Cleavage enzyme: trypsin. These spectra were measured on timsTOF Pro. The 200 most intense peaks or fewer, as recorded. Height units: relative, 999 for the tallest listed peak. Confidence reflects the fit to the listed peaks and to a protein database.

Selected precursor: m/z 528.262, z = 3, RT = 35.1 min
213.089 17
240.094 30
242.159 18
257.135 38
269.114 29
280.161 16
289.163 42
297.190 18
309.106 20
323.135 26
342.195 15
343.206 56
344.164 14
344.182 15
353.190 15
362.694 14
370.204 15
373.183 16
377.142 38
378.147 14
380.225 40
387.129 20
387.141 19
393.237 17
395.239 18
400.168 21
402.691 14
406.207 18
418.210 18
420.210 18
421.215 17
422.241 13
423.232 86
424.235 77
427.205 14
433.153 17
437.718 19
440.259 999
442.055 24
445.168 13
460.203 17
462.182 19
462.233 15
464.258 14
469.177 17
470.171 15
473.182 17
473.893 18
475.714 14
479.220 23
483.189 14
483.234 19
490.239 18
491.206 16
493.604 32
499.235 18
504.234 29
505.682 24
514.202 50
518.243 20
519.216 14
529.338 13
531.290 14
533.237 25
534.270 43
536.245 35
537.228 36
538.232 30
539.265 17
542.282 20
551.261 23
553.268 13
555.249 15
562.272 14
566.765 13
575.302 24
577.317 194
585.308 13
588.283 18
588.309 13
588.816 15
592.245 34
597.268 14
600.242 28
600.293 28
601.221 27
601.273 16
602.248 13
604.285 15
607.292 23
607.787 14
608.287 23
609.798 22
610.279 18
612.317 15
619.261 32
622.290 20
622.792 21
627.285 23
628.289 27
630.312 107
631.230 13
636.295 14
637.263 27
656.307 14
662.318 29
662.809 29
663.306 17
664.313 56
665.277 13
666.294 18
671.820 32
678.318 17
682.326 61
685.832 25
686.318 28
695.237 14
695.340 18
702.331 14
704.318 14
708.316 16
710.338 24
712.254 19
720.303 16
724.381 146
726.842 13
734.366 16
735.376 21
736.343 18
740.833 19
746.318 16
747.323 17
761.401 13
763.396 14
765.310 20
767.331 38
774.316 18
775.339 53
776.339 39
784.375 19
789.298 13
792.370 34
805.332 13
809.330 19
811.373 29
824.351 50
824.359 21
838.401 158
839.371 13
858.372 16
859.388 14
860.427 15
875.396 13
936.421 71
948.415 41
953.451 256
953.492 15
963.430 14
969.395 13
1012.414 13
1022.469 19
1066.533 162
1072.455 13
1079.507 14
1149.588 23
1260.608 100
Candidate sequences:
- LQQM[Oxidation]LNDFHPPAR: 0.99
Mods: oxidation on M4; Monoisotopic mass: 1581.7722 Da; Backbone bonds with an ion: 8 of 12; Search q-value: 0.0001; Observed mass: 1581.764 Da
Peak identities:
* 289.16 = y5 2+
* 343.21 = y3
* 362.69 = y6 2+
* 370.20 = b3
* 377.14 = NDF internal
* 378.15 = NDF internal isotope
* 420.21 = y7 2+
* 423.23 = y4-NH3
* 440.26 = y4
* 499.24 = b4-H2O
* 514.20 = NDFH internal
* 577.32 = y5
* 607.29 = y10 2+
* 612.32 = b5-H2O
* 662.32 = y11-H2O 2+
* 662.81 = y11-NH3 2+
* 663.31 = y11-NH3 2+ isotope
* 724.38 = y6
* 726.84 = y12-NH3 2+
* 859.39 = b7
* 936.42 = y8-NH3
* 953.45 = y8
* 1066.53 = y9